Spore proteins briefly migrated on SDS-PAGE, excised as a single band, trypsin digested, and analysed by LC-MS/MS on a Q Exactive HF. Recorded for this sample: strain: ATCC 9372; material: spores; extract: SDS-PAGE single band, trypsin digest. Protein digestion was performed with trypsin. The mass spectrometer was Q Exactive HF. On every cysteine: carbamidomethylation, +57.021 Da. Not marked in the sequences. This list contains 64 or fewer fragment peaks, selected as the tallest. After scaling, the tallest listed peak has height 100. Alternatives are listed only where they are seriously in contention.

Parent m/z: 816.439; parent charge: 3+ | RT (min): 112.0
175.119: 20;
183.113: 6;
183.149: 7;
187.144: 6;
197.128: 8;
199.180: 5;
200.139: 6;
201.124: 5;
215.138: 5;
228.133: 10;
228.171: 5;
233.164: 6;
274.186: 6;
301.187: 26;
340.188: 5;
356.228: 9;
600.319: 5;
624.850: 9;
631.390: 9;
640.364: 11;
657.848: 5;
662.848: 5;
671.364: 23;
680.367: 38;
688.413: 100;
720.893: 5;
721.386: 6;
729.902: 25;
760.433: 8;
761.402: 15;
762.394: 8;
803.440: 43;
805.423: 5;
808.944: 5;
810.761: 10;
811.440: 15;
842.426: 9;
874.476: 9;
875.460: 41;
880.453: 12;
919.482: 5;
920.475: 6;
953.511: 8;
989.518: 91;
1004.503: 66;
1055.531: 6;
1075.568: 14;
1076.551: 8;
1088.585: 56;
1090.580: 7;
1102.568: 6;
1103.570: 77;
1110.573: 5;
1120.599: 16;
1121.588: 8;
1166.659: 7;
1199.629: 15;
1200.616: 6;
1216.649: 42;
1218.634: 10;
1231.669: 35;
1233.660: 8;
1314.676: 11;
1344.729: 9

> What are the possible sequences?
FLRETIDEVKQVWDGPLFVR (99%)

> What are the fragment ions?
688.413,y6
989.518,y8
1103.570,b9
1004.503,b8
1088.585,y9
803.440,y7
1216.649,y10
875.460,b7
680.367,b11++
1231.669,b10
729.902,b12++
671.364,b11-H2O++
175.119,y1
1199.629,y10-NH3
880.453,b14++
810.761,parent-NH3+++
228.133,internal-QV
631.390,y5
1344.729,y11
356.228,internal-VKQ
760.433,b6
197.128,internal-TI-H2O
721.386,b12-NH3++
233.164,a2
274.186,y2
200.139,internal-QV-CO
187.144,internal-TI-CO
720.893,b12-H2O++
215.138,internal-TI
228.171,internal-VK

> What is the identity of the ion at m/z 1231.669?
Assignment for m/z 1231.669: b10, i.e. the first 10 residues (FLRETIDEVK), charge 1+.

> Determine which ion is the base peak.
The peak at m/z 688.413 comes from y6, that is, the last 6 residues (GPLFVR), charge 1+.

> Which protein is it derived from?
NADPH dehydrogenase (namA, A0ABM5LYM7), residues 196 to 215.